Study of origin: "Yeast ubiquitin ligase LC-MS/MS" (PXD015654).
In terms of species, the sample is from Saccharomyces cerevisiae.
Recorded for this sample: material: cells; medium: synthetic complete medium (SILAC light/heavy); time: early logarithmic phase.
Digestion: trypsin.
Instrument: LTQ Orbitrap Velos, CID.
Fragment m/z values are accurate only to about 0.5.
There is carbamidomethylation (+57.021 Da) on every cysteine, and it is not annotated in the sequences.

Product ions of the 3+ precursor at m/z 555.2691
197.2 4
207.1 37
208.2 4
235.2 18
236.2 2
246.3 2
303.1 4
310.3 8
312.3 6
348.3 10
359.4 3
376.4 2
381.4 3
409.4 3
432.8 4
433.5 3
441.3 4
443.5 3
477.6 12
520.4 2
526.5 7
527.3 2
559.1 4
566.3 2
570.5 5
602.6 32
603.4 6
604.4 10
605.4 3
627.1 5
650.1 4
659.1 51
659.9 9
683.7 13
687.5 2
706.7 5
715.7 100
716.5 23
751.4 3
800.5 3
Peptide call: SFLLSHDIM(ox)YEHR (99%)
Modified residues: oxidation on M9
Molecular formula: C74H110N20O22S
Error: +1.8 ppm
Cleavages seen: 9 of 12
Measured neutral mass: 1662.785 Da
Residues the ladder does not order: S1-F2, H6-D7, H12-R13
Peak labels: a2 at 207.1, b2 at 235.2, y2 at 312.3, b3 at 348.3, y5²⁺ at 376.4, y6²⁺ at 432.8, y3 at 441.3, y11³⁺ at 477.6, y8²⁺ at 559.1, y9²⁺ at 602.6, y4 at 604.4, y4+i at 605.4, y10²⁺ at 659.1, y11²⁺ at 715.7, y5 at 751.4, b7 at 800.5